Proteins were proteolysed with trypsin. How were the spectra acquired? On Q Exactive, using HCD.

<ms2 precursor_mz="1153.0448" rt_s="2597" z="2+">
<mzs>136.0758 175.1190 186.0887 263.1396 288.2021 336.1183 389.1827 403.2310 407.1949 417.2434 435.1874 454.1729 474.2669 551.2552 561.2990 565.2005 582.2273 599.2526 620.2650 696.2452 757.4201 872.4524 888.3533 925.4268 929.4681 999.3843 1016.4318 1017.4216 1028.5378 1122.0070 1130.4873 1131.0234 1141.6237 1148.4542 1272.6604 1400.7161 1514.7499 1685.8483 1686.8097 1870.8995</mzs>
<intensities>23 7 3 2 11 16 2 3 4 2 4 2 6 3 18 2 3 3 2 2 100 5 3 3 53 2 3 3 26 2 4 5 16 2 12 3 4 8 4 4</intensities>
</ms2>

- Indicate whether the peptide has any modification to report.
  Negative.

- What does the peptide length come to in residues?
  A total of 22 residues.

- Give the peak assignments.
  175.1190 is y1 | 288.2021 is y2 | 417.2434 is y3 | 474.2669 is y4 | 561.2990 is y5 | 757.4201 is y7 | 872.4524 is y8 | 929.4681 is y9 | 1028.5378 is y10 | 1141.6237 is y11 | 1272.6604 is y12 | 1400.7161 is y13 | 1514.7499 is y14 | 1685.8483 is y16 | 1870.8995 is y18 | 336.1183 is b3 | 435.1874 is b4 | 620.2650 is b6 | 888.3533 is b9-NH3 | 407.1949 is a4 | 186.0887 is int GQ | 263.1396 is int YV | 136.0758 is Y immonium

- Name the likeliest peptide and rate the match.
  GDYVGQGNNQMLVGDPVSGEIR
Assignment confidence: firm

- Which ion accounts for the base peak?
  m/z 757.4201 is labelled y7, which refers to the last 7 residues (PVSGEIR), charge 1+.

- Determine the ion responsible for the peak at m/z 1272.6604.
  The peak at m/z 1272.6604 is the ion y12, which here means the last 12 residues (MLVGDPVSGEIR), charge 1+.

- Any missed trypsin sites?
  None present.

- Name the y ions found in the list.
  y1, y2, y3, y4, y5, y7, y8, y9, y10, y11, y12, y13, y14, y16 and y18.